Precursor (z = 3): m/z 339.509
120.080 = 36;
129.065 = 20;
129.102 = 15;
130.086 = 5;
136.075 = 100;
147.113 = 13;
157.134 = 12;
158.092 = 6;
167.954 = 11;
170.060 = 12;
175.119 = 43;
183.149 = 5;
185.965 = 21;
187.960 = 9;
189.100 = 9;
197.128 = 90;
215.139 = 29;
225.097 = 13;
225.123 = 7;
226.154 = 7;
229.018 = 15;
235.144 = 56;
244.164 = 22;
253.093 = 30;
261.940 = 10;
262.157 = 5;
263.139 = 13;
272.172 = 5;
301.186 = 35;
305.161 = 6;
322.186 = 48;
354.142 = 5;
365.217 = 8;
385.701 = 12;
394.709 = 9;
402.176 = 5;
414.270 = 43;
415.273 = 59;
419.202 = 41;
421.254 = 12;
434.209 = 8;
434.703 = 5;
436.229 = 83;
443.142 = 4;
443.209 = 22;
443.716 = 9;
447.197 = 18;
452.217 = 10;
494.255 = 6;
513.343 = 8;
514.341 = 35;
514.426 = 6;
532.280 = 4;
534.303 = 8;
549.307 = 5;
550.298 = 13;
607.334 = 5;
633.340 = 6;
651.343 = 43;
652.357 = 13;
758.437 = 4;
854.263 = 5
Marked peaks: 175.119: y1 | 322.186: y2 | 421.254: y3 | 550.298: y4 | 651.343: y5 | 394.709: y6++ | 452.217: y7++ | 158.092: y1-NH3 | 305.161: y2-NH3 | 532.280: y4-H2O | 633.340: y5-H2O | 385.701: y6-H2O++ | 443.209: y7-H2O++ | 354.142: int(DHT) | 120.080: imm F
Putative peptide: LDHTEVFR, 99%
Modifications: none; Chemical formula: C45H69N13O14; Monoisotopic mass: 1015.5087 Da; Bonds covered: 7 of 7; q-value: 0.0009; Protein: Myotubularin-related protein 5 (SBF1, O95248); Species: Homo sapiens; Observed mass: 1015.505 Da; Stretches of unproven order: none

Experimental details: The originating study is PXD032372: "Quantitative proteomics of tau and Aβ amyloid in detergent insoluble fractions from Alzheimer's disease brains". Derived from Homo sapiens. The sample: material: frontal cortex; clinical group: Alzheimer's disease. The peptides come from proteins digested with trypsin. Which instrument and fragmentation? Orbitrap Eclipse and HCD.